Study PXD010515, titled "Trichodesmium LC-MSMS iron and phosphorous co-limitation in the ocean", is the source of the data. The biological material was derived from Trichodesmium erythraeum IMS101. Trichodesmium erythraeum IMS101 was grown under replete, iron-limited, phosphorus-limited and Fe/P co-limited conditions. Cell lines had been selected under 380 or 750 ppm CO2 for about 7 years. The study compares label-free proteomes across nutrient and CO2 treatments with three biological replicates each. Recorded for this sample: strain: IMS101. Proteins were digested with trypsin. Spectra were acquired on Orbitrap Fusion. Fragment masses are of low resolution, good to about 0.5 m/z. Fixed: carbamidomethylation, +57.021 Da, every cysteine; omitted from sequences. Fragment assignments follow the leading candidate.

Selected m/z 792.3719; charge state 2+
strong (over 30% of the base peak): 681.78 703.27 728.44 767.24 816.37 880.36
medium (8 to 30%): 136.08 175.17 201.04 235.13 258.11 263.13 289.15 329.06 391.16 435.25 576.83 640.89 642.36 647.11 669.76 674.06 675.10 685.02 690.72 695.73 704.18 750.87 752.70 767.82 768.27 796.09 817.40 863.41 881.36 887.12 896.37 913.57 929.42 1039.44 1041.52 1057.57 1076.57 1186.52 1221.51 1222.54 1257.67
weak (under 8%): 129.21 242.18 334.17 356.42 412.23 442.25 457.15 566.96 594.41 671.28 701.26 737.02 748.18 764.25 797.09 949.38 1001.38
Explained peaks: 175.17 is y1 | 235.13 is a2 | 263.13 is b2 | 334.17 is b3 | 391.16 is y3 | 435.25 is a4 | 767.24 is y7 | 863.41 is y8-NH3 | 880.36 is y8 | 881.36 is y8 iso1 | 913.57 is b9-H2O
Peptide: YVAEQIIGGM[Oxidation]DTDR
Probability: 0.90
Lower-ranked matches: nothing close
Elemental formula: C66H106N18O25S
Explained intensity: 22%
Backbone bonds with an ion: 6 of 13
Organism: Trichodesmium erythraeum